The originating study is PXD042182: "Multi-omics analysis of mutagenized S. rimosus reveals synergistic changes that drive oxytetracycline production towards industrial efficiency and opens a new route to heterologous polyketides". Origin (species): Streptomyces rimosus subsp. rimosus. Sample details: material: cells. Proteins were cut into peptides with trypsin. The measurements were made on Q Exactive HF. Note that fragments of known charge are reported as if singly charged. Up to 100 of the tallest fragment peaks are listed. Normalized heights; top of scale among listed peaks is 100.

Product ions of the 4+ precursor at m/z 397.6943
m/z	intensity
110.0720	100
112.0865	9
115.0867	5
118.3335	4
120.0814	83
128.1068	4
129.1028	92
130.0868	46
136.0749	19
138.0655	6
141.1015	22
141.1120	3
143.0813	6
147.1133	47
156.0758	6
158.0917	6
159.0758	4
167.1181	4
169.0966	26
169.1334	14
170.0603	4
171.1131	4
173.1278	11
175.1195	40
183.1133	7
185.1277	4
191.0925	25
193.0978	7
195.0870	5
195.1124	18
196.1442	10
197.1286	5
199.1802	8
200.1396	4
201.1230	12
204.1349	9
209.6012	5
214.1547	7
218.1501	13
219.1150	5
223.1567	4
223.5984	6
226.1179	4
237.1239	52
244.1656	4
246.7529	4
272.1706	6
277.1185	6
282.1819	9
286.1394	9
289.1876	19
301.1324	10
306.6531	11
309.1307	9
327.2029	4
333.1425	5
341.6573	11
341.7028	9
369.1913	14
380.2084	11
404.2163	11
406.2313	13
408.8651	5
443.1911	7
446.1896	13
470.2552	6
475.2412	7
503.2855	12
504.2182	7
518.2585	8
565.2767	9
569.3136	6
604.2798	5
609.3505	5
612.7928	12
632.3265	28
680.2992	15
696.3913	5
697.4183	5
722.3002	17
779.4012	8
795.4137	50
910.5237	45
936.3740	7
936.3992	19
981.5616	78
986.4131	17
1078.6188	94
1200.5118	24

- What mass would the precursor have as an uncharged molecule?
  Multiplying (m/z − 1.00728) by 4 gives a neutral mass of 1586.748 Da.

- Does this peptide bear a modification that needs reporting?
  No, none to report.

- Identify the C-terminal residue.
  That is lysine (K).

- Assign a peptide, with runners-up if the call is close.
  VTYHGNHFEVDAAK - 99%

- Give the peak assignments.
  - immonium H, 110.07
- y1-H2O, 129.10
- immonium F, 120.08
- y1, 147.11
- y1-NH3, 130.09
- y6, 632.33
- y3, 289.19
- immonium Y, 136.07
- int(HGNH), 446.19
- y2, 218.15
- b2, 201.12
- y11(2+), 612.79
- y5, 503.29
- y4, 404.22
- a2, 173.13
- int(VDA), 286.14
- int(HGN), 309.13
- y7, 779.40
- b2-H2O, 183.11
- y11-NH3(2+), 604.28
- y11(3+), 408.87
- y2-H2O, 200.14